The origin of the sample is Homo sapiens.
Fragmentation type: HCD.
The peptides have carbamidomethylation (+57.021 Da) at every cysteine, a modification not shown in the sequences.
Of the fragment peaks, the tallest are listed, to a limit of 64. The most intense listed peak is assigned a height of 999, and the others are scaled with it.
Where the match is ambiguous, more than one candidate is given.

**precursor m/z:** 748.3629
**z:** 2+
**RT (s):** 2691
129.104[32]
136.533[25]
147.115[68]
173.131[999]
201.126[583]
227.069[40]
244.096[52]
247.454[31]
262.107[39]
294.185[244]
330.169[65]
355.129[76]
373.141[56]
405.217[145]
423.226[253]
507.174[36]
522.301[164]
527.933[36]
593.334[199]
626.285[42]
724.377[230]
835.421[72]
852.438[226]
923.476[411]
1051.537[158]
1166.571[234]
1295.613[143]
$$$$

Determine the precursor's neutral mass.
1494.711 Da [(m/z − 1.00728) × 2].

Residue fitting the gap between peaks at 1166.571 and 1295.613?
A difference of 129.042 is observed; it matches glutamate (E), residue mass 129.043.

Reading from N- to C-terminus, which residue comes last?
It is lysine (K).

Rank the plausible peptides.
* SLEDQAQMAVEFK: confident, 99%

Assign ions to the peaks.
147.115	y1
294.185	y2
423.226	y3
522.301	y4
593.334	y5
724.377	y6
852.438	y7
923.476	y8
1051.537	y9
1166.571	y10
1295.613	y11
201.126	b2
330.169	b3
129.104	y1-H2O
405.217	y3-H2O
835.421	y7-NH3
626.285	b6-H2O
173.131	a2
244.096	int. DQ
355.129	int. EDQ-H2O
373.141	int. EDQ

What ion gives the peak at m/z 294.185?
The peak at m/z 294.185 is assigned to y2, which represents the last 2 residues (FK), charge 1+.

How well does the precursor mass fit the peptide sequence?
A theoretical m/z of 748.3585 puts the error at +5.9 ppm.

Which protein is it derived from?
Hyaluronidase-1 (HYAL1, Q12794), residues 405 to 417.